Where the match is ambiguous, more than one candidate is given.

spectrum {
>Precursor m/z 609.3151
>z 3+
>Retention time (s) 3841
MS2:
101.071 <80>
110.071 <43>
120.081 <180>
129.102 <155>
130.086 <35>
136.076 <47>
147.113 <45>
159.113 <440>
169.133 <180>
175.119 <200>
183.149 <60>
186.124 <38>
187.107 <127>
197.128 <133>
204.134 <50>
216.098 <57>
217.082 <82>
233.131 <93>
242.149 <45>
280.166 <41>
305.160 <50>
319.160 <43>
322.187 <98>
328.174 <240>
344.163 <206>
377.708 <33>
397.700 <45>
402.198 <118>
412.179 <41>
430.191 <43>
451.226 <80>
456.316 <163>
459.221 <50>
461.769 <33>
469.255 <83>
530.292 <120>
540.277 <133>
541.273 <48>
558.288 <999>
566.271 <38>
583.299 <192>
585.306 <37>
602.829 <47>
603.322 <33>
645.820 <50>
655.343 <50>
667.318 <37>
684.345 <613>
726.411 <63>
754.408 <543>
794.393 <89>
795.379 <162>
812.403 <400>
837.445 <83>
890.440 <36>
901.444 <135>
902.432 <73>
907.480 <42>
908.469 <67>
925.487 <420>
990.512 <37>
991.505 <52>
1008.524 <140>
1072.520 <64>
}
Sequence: KGTDGVPVM(+15.99)LQTNFFR (secure)
Modified residues: oxidation on M9
Chemical formula: C81H128N22O24S
Intensity explained: 78%
Backbone bonds with an ion: 13 of 15
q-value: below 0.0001
Protein match: Protein piwi (piwi, Q9VKM1)
Organism: Drosophila melanogaster
Observed mass: 1824.923 Da
Residues whose order the peaks leave open: K1-G2, T3-D4
What each peak is:
| m/z | ion |
|---|---|
| 175.12 | y1 |
| 322.19 | y2 |
| 469.26 | y3 |
| 583.30 | y4 |
| 684.35 | y5 |
| 812.40 | y6 |
| 925.49 | y7 |
| 1072.52 | y8 |
| 186.12 | b2 |
| 402.20 | b4 |
| 459.22 | b5 |
| 558.29 | b6 |
| 655.34 | b7 |
| 328.17 | b7²⁺ |
| 754.41 | b8 |
| 377.71 | b8²⁺ |
| 901.44 | b9 |
| 451.23 | b9²⁺ |
| 305.16 | y2-NH3 |
| 566.27 | y4-NH3 |
| 667.32 | y5-NH3 |
| 794.39 | y6-H2O |
| 795.38 | y6-NH3 |
| 397.70 | y6-H2O²⁺ |
| 907.48 | y7-H2O |
| 908.47 | y7-NH3 |
| 1008.52 | y8-CH4SO |
| 540.28 | b6-H2O |
| 837.45 | b9-CH4SO |
| 530.29 | a6 |
| 726.41 | a8 |
| 169.13 | int VP-CO |
| 197.13 | int VP |
| 216.10 | int TN |
| 217.08 | int TD |
| 242.15 | int LQ |
| 344.16 | int PVM(+15.99) |
| 585.31 | int PVM(+15.99)LQ |
| 101.07 | imm. Q |
| 120.08 | imm. F |

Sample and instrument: The specimen is from Drosophila melanogaster. For digestion, trypsin was used. Instrument = Q Exactive; fragmentation = HCD.